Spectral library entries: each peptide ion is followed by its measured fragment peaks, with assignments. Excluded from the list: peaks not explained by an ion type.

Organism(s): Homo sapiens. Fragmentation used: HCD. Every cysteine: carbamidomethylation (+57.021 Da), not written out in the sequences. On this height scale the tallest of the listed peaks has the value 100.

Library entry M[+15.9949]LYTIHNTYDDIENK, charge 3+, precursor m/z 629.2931
130.086; 12 <y1-NH3>,
136.075; 68 <immonium Y>,
147.113; 30 <y1>,
216.098; 20 <internal NT>,
233.131; 100 <a2>,
244.129; 11 <y2-NH3>,
261.126; 24 <b2>,
261.156; 46 <y2>,
352.197; 12 <internal TIH>,
372.186; 10 <y3-H2O>,
390.196; 10 <y3>,
503.282; 12 <y4>,
574.322; 8 <b5-CH4SO>,
607.957; 11 <precursor-CH4SO³⁺>,
608.290; 21 <precursor-CH4SO³⁺ M+1>,
618.310; 25 <y5>,
624.780; 42 <y10²⁺>,
731.830; 12 <y12²⁺>,
733.334; 30 <y6>,
804.857; 9 <b13-NH3²⁺>,
813.375; 34 <b13²⁺>,
896.403; 24 <y7>,
997.446; 24 <y8>,
1094.469; 8 <y9-NH3>,
1111.493; 29 <y9>,
1248.539; 10 <y10>
Confidence: firm

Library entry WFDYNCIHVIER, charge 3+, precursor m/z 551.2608
120.081; 52 <immonium F>,
133.043; 14 <immonium C(cam)>,
136.075; 24 <immonium Y>,
159.091; 78 <immonium W>,
175.118; 25 <y1>,
235.107; 8 <internal FD-CO>,
251.102; 23 <internal DY-CO>,
263.102; 7 <internal FD>,
279.096; 6 <internal DY>,
304.161; 14 <y2>,
306.160; 30 <a2>,
327.190; 11 <y5²⁺>,
393.140; 7 <internal DYN>,
417.244; 39 <y3>,
438.141; 6 <internal YNC>,
463.745; 11 <y7²⁺>,
516.313; 47 <y4>,
520.767; 25 <y8²⁺>,
545.585; 9 <precursor-NH3³⁺>,
593.787; 6 <y9-NH3²⁺>,
602.298; 27 <y9²⁺>,
651.305; 11 <y10-NH3²⁺>,
653.371; 100 <y5>,
659.812; 37 <y10²⁺>,
660.314; 38 <y10²⁺ M+1>,
666.293; 41 <b10-NH3²⁺>,
733.345; 21 <y11²⁺>,
766.457; 26 <y6>,
926.483; 19 <y7>,
1040.518; 18 <y8>
Confidence: firm

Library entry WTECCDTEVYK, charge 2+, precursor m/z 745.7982
129.102; 91 <y1-H2O>,
130.086; 35 <y1-NH3>,
136.076; 58 <immonium Y>,
147.113; 62 <y1>,
159.091; 100 <immonium W>,
260.139; 10 <a2>,
288.133; 15 <b2>,
310.176; 49 <y2>,
409.243; 12 <y3>,
639.335; 11 <y5>,
754.358; 14 <y6>,
914.383; 26 <y7>,
1074.413; 34 <y8>,
1203.461; 40 <y9>,
1304.506; 13 <y10>
Confidence: firm